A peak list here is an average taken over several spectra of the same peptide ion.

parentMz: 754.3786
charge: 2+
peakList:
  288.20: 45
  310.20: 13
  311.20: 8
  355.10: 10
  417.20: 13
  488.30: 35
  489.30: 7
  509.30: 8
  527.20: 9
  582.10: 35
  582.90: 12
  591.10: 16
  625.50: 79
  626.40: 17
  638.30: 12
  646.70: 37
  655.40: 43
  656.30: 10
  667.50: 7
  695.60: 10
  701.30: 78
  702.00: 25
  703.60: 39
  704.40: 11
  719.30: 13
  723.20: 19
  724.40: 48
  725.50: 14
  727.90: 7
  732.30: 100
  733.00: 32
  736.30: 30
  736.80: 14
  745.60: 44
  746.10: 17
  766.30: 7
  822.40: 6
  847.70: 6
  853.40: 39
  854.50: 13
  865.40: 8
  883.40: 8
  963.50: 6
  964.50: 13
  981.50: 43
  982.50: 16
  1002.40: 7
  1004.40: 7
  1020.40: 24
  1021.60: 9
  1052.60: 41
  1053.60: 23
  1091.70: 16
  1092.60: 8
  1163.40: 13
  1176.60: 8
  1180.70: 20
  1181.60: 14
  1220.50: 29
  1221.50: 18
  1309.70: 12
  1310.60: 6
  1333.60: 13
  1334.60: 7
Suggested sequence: TPEQAQEVHAEIR
Confidence: 0.99
Modifications: none | Elemental formula: C63H102N20O23 | Calculated monoisotopic mass: 1506.7427 Da | Explained intensity: 60% | Bonds covered: 11 of 12 | Protein: Triosephosphate isomerase (tpi1, P07669) | Taxon: Schizosaccharomyces pombe | Stretches of unproven order: T1-P2
Peak identities: {"y2+": 288.20, "b3-H2O+": 310.20, "y3+": 417.20, "y4+": 488.30, "y4+ isotope": 489.30, "b5-H2O+": 509.30, "b5+": 527.20, "y10++": 591.10, "y5+": 625.50, "y5+ isotope": 626.40, "b6-NH3+": 638.30, "b6+ or y11++": 655.40, "b12++": 667.50, "y6+": 724.40, "y6+ isotope": 725.50, "precursor-H2O++": 745.60, "b7-H2O+": 766.30, "y7+": 853.40, "y7+ isotope": 854.50, "b8-H2O+": 865.40, "b8+": 883.40, "y8-H2O+": 963.50, "y8-NH3+": 964.50, "y8+": 981.50, "y8+ isotope": 982.50, "b9-H2O+": 1002.40, "b9+": 1020.40, "b9+ isotope": 1021.60, "y9+": 1052.60, "y9+ isotope": 1053.60, "b10+": 1091.70, "b10+ isotope": 1092.60, "y10+": 1180.70, "y10+ isotope": 1181.60, "b11+": 1220.50, "b11+ isotope": 1221.50, "y11+": 1309.70, "y11+ isotope": 1310.60, "b12+": 1333.60, "b12+ isotope": 1334.60}

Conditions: The origin of the sample is Schizosaccharomyces pombe. Peptide fragmentation: CID. Fragment masses are of low resolution, good to about 0.5 m/z.